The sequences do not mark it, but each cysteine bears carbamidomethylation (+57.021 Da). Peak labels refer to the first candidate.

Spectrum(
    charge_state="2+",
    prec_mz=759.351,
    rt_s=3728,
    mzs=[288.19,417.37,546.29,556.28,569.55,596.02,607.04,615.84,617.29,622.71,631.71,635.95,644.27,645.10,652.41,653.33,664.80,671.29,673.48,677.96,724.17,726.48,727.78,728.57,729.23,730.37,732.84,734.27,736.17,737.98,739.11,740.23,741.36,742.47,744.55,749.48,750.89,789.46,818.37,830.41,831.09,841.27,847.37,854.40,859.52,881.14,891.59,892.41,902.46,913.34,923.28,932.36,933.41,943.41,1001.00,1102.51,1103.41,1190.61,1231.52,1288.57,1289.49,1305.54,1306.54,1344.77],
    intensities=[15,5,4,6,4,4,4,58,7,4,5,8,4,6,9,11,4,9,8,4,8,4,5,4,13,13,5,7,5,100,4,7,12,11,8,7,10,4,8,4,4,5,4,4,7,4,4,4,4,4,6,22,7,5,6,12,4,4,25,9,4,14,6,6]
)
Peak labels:
556.28  y(4)
671.29  y(5)
818.37  y(6)
932.36  y(7)
1190.61  y(9)
1305.54  y(10)
847.37  b(7)
1288.57  y(10)-NH3
830.41  b(7)-NH3
653.33  y(10)^2 or y(5)-H2O
933.41  y(7) 13C
1289.49  y(10)-NH3 13C
1306.54  y(10) 13C
Best match: LVDSK(carb)NFDDYMK (high, 90%)
Formula: C66H100N16O23S
Monoisotopic mass: 1516.6868 Da
Explained intensity: 18%
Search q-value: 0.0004
Measured neutral mass: 1516.687 Da
Order not fixed by the main ion series: L1-V2, S4-K5, D9-K12

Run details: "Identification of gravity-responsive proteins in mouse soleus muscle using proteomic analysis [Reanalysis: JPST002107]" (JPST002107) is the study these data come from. Organism(s): Mus musculus. Sample details: strain: C57BL/6J; material: soleus muscle; treatment: hypergravity. Digestion: trypsin. Source instrument: LTQ Orbitrap Elite. Fragment m/z values are accurate only to about 0.5.